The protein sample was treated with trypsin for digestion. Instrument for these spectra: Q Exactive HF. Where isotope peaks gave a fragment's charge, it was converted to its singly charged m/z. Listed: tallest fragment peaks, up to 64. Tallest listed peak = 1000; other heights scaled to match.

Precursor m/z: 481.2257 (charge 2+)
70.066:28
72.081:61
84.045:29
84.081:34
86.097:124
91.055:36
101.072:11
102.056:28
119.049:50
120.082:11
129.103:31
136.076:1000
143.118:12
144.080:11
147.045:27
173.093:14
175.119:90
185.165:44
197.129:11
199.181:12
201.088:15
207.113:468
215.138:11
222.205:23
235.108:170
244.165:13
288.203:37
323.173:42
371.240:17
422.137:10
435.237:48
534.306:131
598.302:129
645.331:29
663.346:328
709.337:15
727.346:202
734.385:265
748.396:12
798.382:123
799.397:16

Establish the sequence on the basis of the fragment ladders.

A neutral mass of 960.437 Da follows from the precursor at m/z 481.2257 with charge 2+.

In the y series, reading runs from the C-terminus and begins at water plus a proton (19.018):
y1 175.119: +156.101 = R
y2 288.203: +113.084 = L/I
y3 435.237: +147.034 = M(+15.99)
y4 598.302: +163.065 = Y
y5 727.346: +129.044 = E
y6 798.382: +71.036 = A
Last y ion to MH+: 163.06 = Y

Assigned peptide YAEYM[Oxidation]LR, theoretical mass 960.438 Da. The ladders do not distinguish L from I.

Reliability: very high
Interpreted peaks:
84.05: imm E-H2O
86.10: imm L/I
102.06: imm E
136.08: imm Y
173.09: AE-CO internal
175.12: y1
201.09: AE internal
207.11: a2
235.11: b2
288.20: y2
371.24: y3-CH4SO
435.24: y3
534.31: y4-CH4SO
598.30: y4
663.35: y5-CH4SO
709.34: y5-H2O
727.35: y5
734.39: y6-CH4SO
798.38: y6